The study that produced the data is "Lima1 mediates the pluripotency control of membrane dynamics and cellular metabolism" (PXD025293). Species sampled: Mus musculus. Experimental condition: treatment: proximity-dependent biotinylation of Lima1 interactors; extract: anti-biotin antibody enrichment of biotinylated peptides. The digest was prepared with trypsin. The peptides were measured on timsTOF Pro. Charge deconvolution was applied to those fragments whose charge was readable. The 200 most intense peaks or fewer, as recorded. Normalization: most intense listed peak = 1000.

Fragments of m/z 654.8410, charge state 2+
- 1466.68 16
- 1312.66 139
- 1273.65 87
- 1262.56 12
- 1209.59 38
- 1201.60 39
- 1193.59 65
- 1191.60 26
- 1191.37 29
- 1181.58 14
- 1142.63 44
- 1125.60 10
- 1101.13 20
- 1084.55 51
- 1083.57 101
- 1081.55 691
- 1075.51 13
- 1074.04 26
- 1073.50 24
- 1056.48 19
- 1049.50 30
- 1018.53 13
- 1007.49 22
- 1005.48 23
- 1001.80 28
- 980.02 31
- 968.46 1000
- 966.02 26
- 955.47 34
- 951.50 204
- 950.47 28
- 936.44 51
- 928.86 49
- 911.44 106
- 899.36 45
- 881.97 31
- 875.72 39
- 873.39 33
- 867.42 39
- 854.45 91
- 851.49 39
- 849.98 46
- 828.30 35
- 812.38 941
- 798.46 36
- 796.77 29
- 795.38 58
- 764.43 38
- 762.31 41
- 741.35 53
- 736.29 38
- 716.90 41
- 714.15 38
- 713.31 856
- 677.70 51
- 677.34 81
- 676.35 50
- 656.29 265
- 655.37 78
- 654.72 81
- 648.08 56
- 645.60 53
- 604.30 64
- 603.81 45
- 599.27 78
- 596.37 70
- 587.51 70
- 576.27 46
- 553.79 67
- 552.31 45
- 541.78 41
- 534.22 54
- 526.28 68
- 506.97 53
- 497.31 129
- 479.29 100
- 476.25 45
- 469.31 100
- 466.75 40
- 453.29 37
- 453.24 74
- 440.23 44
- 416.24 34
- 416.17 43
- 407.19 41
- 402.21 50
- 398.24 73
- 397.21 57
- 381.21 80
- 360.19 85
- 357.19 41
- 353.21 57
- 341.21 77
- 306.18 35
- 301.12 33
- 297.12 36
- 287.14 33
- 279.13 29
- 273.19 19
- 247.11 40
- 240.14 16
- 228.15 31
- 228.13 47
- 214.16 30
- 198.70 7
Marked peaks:
397.21  y3 +YSK
599.27  y5 +SD
713.31  y7 +GG
812.38  y8 +V
911.44  y9 +V
968.46  y10 +G
1081.55  y11 +I
1209.59  y12 +Q
228.13  b2 +VQ
341.21  b3 +I
398.24  b4 +G
497.31  b5 +V
596.37  b6 +V
950.47  y10-H2O
1191.60  y12-H2O
381.21  b4-NH3
469.31  a5
Shortlist: {"VQIGVVGGSDYSK": "99%"}
PTMs: none
Elemental formula: C57H93N15O20
Calculated mass: 1307.6721 Da
Precursor error: -3.6 ppm
Matched intensity: 51%
Bond coverage: 8 of 12
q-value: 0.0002
Protein: Phosphomannomutase 1 (Pmm1, O35621)
Position in protein: 46-58
Precursor neutral mass: 1307.667 Da
Order not shown by the fragments: S9-D10, Y11-K13